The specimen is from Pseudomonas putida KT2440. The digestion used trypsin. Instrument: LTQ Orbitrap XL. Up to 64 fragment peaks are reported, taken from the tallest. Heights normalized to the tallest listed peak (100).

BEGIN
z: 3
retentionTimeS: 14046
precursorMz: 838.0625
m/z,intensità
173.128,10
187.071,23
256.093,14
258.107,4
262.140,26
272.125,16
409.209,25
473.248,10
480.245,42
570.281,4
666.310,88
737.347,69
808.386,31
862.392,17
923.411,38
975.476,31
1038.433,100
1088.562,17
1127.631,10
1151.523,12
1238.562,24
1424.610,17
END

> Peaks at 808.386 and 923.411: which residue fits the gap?
The two peaks differ by 115.025; this matches aspartate (D), residue mass 115.027.

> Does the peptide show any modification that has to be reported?
Modifications to report: none.

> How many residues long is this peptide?
It has 24 residues.

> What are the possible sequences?
1. VDGIGQYELLGESLDDAAGEAFDK (prob. 99%)

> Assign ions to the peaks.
[(187.071, "int(GE)"), (258.107, "int(DAA)"), (262.140, "y2"), (272.125, "b3"), (409.209, "y3"), (480.245, "y4"), (570.281, "b6"), (666.310, "y6"), (737.347, "y7"), (808.386, "y8"), (862.392, "b8"), (923.411, "y9"), (975.476, "b9"), (1038.433, "y10"), (1088.562, "b10"), (1151.523, "y11"), (1238.562, "y12"), (1424.610, "y14")]

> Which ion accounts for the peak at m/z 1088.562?
m/z 1088.562 is due to b10, that is, the first 10 residues (VDGIGQYELL), charge 1+.

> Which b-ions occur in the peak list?
b3, b6, b8, b9 and b10.

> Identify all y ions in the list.
y2, y3, y4, y6, y7, y8, y9, y10, y11, y12 and y14.

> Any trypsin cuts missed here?
No missed cleavages.